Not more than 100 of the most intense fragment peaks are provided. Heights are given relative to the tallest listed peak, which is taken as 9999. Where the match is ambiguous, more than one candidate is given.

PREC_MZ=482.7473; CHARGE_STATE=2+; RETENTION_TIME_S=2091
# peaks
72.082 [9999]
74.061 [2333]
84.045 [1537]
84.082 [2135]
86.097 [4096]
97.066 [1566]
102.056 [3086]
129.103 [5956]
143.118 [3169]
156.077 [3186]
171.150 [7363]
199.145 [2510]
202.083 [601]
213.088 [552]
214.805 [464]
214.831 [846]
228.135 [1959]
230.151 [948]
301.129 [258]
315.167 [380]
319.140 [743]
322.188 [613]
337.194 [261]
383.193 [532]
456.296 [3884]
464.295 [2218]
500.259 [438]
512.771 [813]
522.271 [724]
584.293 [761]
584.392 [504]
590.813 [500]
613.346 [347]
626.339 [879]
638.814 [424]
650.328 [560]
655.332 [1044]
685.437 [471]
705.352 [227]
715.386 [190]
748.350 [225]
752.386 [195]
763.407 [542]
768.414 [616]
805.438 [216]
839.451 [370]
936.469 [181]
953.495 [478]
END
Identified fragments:
ion	m/z
Imm-E-H2O	84.045
Imm-L/I	86.097
Imm-E	102.056
b_2+	202.083
b_3+	315.167
y_2+	322.188
y_4+	522.271
y_5+	650.328
y_6+	763.407
First choice: NSLQAEFR (prob. 0.90)
PTMs: none; Molecular formula: C41H65N13O14; Calculated monoisotopic mass: 963.4774 Da; Matched intensity: 17%; Protein match: glutamine--tRNA ligase (PF3D7_1331700, Q8IE10); Protein's organism: Plasmodium falciparum

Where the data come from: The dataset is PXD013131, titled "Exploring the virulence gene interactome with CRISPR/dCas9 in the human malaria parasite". Sample origin: Plasmodium falciparum 3D7. Recorded for this sample: strain: 3D7. The protein sample was treated with trypsin for digestion. Instrument and fragmentation method: Q Exactive HF-X, HCD.